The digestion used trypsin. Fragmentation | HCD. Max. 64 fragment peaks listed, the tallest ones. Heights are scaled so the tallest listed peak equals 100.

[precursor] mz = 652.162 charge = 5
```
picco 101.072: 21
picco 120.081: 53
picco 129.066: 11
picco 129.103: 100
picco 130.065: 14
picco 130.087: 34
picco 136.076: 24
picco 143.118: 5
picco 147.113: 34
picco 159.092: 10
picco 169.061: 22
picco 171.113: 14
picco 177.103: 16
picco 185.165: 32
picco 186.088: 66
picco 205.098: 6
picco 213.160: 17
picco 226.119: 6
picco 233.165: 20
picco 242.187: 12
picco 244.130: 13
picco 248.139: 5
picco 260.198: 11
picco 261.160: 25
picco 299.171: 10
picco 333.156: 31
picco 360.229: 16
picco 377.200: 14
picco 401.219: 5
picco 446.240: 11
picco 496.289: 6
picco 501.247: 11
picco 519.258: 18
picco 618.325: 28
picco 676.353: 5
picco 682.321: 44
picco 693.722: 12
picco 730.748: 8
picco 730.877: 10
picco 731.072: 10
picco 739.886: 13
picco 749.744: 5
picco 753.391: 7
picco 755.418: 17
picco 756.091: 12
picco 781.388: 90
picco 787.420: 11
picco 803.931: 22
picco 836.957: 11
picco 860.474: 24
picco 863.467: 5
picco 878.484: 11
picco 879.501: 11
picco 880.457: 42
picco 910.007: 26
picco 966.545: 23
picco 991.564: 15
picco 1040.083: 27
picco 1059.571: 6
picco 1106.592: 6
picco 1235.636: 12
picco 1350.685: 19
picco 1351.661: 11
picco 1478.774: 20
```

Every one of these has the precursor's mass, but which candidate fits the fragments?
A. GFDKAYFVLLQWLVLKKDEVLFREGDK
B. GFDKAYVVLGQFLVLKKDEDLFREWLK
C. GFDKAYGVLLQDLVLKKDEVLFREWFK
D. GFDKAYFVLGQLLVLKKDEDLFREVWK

B (GFDKAYVVLGQFLVLKKDEDLFREWLK).

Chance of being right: 99%
Interpreted peaks: imm(Q) 101.072, imm(F) 120.081, y1-H2O 129.103, y1-NH3 130.087, imm(Y) 136.076, LG-CO internal 143.118, y1 147.113, imm(W) 159.092, LG internal 171.113, a2 177.103, VL-CO internal 185.165, GQ internal 186.088, b2 205.098, VL internal 213.160, FL-CO internal 233.165, y2-H2O 242.187, DK internal 244.130, y2 260.198, FL internal 261.160, LGQ internal 299.171, b6-NH3++ 333.156, FLV internal 360.229, LGQF internal 446.240, y7++ 496.289, b5-H2O 501.247, b5 519.258, y9++ 618.325, b6 682.321, y16+++ 693.722, y11-H2O++ 730.877, y11++ 739.886, a7 753.391, y18+++ 755.418, b7 781.388, y12++ 803.931, y13++ 860.474, y6 878.484, b8 880.457, y14++ 910.007, y15++ 966.545, y7 991.564, y16++ 1040.083, y8 1106.592, y9 1235.636, y10 1350.685, y11 1478.774